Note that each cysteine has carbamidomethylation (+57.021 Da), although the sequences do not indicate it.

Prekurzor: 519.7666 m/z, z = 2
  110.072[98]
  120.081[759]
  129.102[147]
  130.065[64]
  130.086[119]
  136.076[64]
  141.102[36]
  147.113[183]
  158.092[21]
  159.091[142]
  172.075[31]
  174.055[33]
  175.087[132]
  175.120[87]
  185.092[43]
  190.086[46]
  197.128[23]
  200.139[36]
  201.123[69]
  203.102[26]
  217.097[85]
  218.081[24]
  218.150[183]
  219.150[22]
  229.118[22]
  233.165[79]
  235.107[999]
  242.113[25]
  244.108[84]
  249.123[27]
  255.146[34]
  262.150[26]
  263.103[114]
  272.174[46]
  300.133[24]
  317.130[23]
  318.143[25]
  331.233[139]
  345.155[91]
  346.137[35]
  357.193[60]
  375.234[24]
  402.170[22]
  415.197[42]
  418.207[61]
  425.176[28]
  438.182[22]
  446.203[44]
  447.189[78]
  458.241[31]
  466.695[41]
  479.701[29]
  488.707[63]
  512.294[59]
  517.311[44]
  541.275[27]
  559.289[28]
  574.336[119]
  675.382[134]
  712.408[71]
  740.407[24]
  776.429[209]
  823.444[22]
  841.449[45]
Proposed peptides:
  DFTTGWLAK, probability 0.99
Modified residues: none
Chemical formula: C49H71N11O14
Monoisotopic mass: 1037.5182 Da
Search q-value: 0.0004
Source protein: Tripeptidyl-peptidase 2 (LOC118270623, A0A9R0DX03)
Position in protein: 1103-1111
Protein's organism: Spodoptera frugiperda
Order not fixed by the main ion series: D1-F2
Matched peaks:
  110.072[98] (n/a)
  120.081[759] (immonium F)
  129.102[147] (y1-H2O+)
  130.065[64] (n/a)
  130.086[119] (y1-NH3+)
  136.076[64] (n/a)
  141.102[36] (n/a)
  147.113[183] (y1+)
  158.092[21] (n/a)
  159.091[142] (immonium W)
  172.075[31] (n/a)
  174.055[33] (n/a)
  175.087[132] (n/a)
  175.120[87] (n/a)
  185.092[43] (int. TT-H2O)
  190.086[46] (n/a)
  197.128[23] (n/a)
  200.139[36] (y2-H2O+)
  201.123[69] (y2-NH3+)
  203.102[26] (int. TT)
  217.097[85] (n/a)
  218.081[24] (n/a)
  218.150[183] (y2+)
  219.150[22] (y2+ iso1)
  229.118[22] (n/a)
  233.165[79] (n/a)
  235.107[999] (a2+)
  242.113[25] (n/a)
  244.108[84] (int. GW)
  249.123[27] (int. FT)
  255.146[34] (n/a)
  262.150[26] (n/a)
  263.103[114] (b2+)
  272.174[46] (n/a)
  300.133[24] (n/a)
  317.130[23] (n/a)
  318.143[25] (n/a)
  331.233[139] (y3+)
  345.155[91] (int. TGW)
  346.137[35] (b3-H2O+)
  357.193[60] (int. GWL)
  375.234[24] (n/a)
  402.170[22] (n/a)
  415.197[42] (n/a)
  418.207[61] (n/a)
  425.176[28] (n/a)
  438.182[22] (n/a)
  446.203[44] (int. TTGW)
  447.189[78] (b4-H2O+)
  458.241[31] (int. TGWL)
  466.695[41] (n/a)
  479.701[29] (n/a)
  488.707[63] (n/a)
  512.294[59] (n/a)
  517.311[44] (y4+)
  541.275[27] (n/a)
  559.289[28] (n/a)
  574.336[119] (y5+)
  675.382[134] (y6+)
  712.408[71] (n/a)
  740.407[24] (n/a)
  776.429[209] (y7+)
  823.444[22] (n/a)
  841.449[45] (n/a)

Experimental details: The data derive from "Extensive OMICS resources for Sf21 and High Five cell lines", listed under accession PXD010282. Organisms in this study: Spodoptera frugiperda and Trichoplusia ni. Conditions of this sample: strain: Sf21; material: cells; extract: tryptic peptides, high pH reversed-phase prefractionated; method: MaxQuant Andromeda peak list, HCD FTMS. The digest was prepared with trypsin. These are deconvoluted peaks, so an ion of higher charge, the precursor included, can appear at its 1+ m/z.